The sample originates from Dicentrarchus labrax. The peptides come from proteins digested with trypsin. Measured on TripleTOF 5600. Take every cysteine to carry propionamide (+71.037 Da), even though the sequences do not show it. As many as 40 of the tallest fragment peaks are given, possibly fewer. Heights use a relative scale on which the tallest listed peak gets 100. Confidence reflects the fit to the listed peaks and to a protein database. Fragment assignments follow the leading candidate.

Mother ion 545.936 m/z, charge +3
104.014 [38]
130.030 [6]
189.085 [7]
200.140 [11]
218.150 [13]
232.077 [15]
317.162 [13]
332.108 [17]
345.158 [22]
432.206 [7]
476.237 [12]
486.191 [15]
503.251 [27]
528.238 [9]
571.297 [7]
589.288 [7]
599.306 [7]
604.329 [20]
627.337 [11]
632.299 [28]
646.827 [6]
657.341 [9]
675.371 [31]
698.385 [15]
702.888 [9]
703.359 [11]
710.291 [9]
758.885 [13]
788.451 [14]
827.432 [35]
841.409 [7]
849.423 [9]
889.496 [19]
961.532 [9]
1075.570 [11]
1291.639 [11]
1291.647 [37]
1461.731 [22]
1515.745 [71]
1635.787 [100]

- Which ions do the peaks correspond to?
  218.150: y2; 476.237: y4; 604.329: y5; 675.371: y6; 788.451: y7; 889.496: y8; 1075.570: y10; 1291.639: y12; 1461.731: y14; 232.077: b2; 345.158: b3; 200.140: y2-H2O; 317.162: a3; 1635.787: precursor; 332.108: internal SED

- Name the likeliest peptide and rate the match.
  CGISEDATIAKEEAK 99%

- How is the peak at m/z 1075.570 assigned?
  The m/z 1075.570 peak is y10, meaning the last 10 residues (DATIAKEEAK), charge 1+.

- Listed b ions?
  b2 and b3.